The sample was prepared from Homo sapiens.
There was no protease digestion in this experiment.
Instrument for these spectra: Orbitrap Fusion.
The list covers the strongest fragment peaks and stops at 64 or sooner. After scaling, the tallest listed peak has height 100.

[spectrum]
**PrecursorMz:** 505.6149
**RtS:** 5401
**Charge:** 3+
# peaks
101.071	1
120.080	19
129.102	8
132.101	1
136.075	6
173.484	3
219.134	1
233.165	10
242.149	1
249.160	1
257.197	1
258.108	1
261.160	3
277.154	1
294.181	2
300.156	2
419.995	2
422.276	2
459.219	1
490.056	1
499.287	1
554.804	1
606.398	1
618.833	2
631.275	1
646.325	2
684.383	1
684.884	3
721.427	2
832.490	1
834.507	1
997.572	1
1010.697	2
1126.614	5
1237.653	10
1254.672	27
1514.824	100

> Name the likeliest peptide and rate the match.
FLQEYLDAIKKF (0.99)

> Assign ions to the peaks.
{"y2+": 294.18, "y3+": 422.28, "y5+": 606.40, "y6+": 721.43, "y7+": 834.51, "y8+": 997.57, "y8++": 499.29, "y9+": 1126.61, "y10+": 1254.67, "y11++": 684.38, "b2+": 261.16, "y2-NH3+": 277.15, "y9-H2O++": 554.80, "y10-NH3+": 1237.65, "y10-H2O++": 618.83, "a2+": 233.17, "precursor+": 1514.82, "internal LQ": 242.15, "internal KK": 257.20, "internal QE": 258.11, "internal LDA": 300.16, "immonium Q": 101.07, "immonium F": 120.08, "immonium Y": 136.08}

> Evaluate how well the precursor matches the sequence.
The deviation from the calculated m/z of 505.6133 is +3.2 ppm.

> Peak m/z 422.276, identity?
The peak at m/z 422.276 is assigned to y3+, which represents the last 3 residues (KKF), charge 1+.

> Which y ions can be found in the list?
y2, y3, y5, y6, y7, y8, y9, y10 and y11.